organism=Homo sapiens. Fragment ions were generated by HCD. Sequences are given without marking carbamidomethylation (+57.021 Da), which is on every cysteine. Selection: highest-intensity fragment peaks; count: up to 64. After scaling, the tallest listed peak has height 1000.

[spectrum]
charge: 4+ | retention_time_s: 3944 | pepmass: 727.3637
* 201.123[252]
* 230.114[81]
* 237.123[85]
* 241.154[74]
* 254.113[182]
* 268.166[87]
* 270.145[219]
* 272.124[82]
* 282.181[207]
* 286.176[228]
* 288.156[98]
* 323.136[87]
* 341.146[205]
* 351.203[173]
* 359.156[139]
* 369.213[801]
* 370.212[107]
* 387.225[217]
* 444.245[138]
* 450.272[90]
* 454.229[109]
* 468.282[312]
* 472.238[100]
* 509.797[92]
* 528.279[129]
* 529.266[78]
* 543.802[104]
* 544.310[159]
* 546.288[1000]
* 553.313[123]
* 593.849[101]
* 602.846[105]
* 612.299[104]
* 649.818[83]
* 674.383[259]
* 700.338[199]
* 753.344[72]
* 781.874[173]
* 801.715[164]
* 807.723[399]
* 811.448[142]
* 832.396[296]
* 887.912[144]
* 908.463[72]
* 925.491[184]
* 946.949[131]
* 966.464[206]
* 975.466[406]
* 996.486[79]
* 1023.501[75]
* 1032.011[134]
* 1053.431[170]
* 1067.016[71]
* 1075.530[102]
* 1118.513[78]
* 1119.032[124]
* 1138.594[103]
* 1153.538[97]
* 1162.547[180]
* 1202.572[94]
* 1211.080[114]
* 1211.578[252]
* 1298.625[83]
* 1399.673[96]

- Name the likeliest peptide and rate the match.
  1) SVVTVPSSSLGTQTYTCNVNHKPSNTK, near certain

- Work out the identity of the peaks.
  201.123 [int. VT]; 230.114 [int. TQ]; 254.113 [int. PSS-H2O]; 268.166 [b3-H2O]; 270.145 [int. SSL-H2O]; 272.124 [int. PSS]; 286.176 [b3]; 288.156 [int. SSL]; 359.156 [int. PSSS]; 369.213 [b4-H2O]; 387.225 [b4]; 468.282 [b5-H2O]; 472.238 [int. PSSSL]; 528.279 [y5-H2O]; 529.266 [y5-NH3]; 546.288 [y5]; 649.818 [y11²⁺]; 674.383 [y6]; 700.338 [y12²⁺]; 781.874 [y13²⁺]; 807.723 [y22³⁺]; 811.448 [y7]; 832.396 [y14²⁺]; 887.912 [y15-NH3²⁺]; 908.463 [y8-NH3]; 925.491 [y8]; 946.949 [y16²⁺]; 966.464 [y17-H2O²⁺]; 975.466 [y17²⁺]; 1023.501 [y18-NH3²⁺]; 1032.011 [y18²⁺]; 1067.016 [y19-NH3²⁺]; 1075.530 [y19²⁺]; 1119.032 [y20²⁺]; 1138.594 [y10]; 1153.538 [y21-H2O²⁺]; 1162.547 [y21²⁺]; 1202.572 [y22-NH3²⁺]; 1211.080 [y22²⁺]; 1211.578 [y22²⁺ 13C]; 1298.625 [y11]; 1399.673 [y12]

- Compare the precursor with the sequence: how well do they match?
  Taking 727.3633 as the calculated m/z, the error equals +0.6 ppm.

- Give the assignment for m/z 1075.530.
  At m/z 1075.530: y19²⁺, corresponding to the last 19 residues (SLGTQTYTCNVNHKPSNTK), charge 2+.

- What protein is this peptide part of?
  Immunoglobulin heavy constant gamma 3 (IGHG3, P01860), residues 67 to 93.

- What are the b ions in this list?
  b3 and b4.